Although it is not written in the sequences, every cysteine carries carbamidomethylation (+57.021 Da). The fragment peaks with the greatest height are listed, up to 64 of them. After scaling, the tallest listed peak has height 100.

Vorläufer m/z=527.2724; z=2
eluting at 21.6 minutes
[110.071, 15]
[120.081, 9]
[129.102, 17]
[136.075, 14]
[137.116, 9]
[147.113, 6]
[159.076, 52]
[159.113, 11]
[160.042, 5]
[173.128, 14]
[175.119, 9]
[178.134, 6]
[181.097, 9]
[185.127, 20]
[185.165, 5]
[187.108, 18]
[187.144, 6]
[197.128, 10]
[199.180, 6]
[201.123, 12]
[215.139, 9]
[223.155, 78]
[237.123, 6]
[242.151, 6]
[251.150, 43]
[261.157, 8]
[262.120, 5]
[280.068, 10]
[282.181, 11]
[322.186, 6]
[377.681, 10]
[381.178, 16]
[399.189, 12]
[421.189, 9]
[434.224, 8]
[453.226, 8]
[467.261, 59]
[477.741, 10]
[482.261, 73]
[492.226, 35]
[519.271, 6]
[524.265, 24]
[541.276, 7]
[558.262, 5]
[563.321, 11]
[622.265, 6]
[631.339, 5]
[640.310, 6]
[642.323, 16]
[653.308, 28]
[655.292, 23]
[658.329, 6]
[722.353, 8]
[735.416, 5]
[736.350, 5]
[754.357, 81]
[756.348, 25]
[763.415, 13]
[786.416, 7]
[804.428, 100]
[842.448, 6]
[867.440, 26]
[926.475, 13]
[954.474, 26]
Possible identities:
1. VSITEAMHR(+10.01) (0.99)
Calculated mass: 1052.5312 Da
Bond coverage: 8 of 8
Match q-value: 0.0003
Species: Homo sapiens
Precursor neutral mass: 1052.530 Da
Residues whose order the peaks leave open: none
Peak identities: {"754.357": "y6", "653.308": "y5", "954.474": "y8", "867.440": "y7", "524.265": "y4", "185.127": "y1", "187.108": "b2", "110.071": "imm H", "282.181": "b3-H2O", "159.113": "a2", "477.741": "y8²⁺", "377.681": "y6²⁺", "434.224": "y7²⁺", "453.226": "y3", "322.186": "y2", "736.350": "y6-H2O"}

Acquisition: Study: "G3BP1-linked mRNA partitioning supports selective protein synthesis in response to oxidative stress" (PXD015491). Origin (species): Homo sapiens. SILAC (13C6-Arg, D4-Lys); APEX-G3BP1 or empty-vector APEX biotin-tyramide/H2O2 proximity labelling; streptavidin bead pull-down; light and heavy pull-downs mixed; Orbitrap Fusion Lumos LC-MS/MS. Experimental condition: strain: PC-3; material: cells; extract: streptavidin pull-down of APEX-biotinylated proteins; silac mix: light empty-vector APEX control and heavy APEX-G3BP1. The proteins had been digested by trypsin. Peptides were fragmented with HCD and the spectra were recorded on Orbitrap Fusion Lumos.